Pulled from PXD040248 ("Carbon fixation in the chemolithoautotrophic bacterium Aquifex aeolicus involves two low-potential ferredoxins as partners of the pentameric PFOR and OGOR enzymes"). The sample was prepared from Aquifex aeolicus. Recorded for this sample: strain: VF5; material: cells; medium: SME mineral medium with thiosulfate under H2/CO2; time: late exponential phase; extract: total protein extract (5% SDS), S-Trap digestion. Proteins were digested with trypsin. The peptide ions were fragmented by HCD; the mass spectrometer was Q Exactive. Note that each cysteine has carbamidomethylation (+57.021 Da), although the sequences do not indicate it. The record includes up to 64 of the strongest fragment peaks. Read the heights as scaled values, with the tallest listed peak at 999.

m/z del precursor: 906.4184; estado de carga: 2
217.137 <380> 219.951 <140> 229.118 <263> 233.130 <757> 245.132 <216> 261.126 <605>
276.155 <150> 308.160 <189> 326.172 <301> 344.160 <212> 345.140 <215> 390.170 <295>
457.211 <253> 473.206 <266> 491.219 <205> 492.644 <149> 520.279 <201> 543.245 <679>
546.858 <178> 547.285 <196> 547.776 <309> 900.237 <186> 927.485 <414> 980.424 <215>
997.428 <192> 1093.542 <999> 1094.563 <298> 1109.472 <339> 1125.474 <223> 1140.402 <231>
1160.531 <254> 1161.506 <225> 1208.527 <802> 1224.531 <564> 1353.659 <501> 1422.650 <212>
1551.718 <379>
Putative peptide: M[+15.9949]IETIVETDDELMEK
Assignment confidence: 99%
Modifications: oxidation on M1; Formula: C75H126N16O31S2; Calculated monoisotopic mass: 1810.8216 Da; Precursor error: +0.3 ppm; Bond coverage: 8 of 14; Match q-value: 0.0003; Source protein: Elongation factor G (fusA, O66428); Residues: 219-233; Organism: Aquifex aeolicus
Ion assignments:
m/z 276.155: y2
m/z 520.279: y4
m/z 980.424: y8
m/z 1109.472: y9
m/z 1208.527: y10
m/z 1422.650: y12
m/z 1551.718: y13
m/z 261.126: b2
m/z 390.170: b3
m/z 491.219: b4
m/z 326.172: b3-CH4SO
m/z 473.206: b4-H2O
m/z 233.130: a2